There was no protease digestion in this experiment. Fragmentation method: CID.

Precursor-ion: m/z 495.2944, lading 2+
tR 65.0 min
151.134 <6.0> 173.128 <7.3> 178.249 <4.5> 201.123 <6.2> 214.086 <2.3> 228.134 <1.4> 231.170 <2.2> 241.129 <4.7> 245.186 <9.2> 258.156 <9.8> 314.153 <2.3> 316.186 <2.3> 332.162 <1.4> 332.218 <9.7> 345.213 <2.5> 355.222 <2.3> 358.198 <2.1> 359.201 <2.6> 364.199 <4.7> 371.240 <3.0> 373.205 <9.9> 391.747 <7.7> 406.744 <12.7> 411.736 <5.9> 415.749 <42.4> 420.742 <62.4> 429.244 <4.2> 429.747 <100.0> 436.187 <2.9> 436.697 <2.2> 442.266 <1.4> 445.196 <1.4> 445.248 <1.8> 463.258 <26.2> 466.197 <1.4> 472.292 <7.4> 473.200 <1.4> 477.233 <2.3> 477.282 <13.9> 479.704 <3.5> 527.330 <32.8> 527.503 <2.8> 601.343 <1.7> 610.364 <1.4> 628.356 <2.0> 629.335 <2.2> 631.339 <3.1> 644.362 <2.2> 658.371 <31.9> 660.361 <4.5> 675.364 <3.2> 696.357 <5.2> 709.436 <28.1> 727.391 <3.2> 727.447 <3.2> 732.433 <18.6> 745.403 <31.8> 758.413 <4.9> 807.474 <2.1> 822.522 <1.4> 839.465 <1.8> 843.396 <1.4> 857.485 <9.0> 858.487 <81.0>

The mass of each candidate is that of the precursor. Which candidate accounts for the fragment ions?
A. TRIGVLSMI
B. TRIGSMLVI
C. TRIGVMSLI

Option C, TRIGVMSLI. Matching the b and y ions to the spectrum gives 8 for A, 6 for B and 12 for C.

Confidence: high, 99%
Peak identities:
b8++	429.75
b8+	858.49
b8-H2O++	420.74
b5+	527.33
b6+	658.37
b7+	745.40
y4+	463.26
y7+	732.43
b7++	373.21
b2+	258.16
y3+	332.22
y2+	245.19
internal SL-CO	173.13
internal SL	201.12
b7-H2O++	364.20
b2-NH3+	241.13
b7-H2O+	727.39
b3+	371.24
internal MSL-H2O	314.15
y4-H2O+	445.25
y6-H2O+	601.34
internal MSL	332.16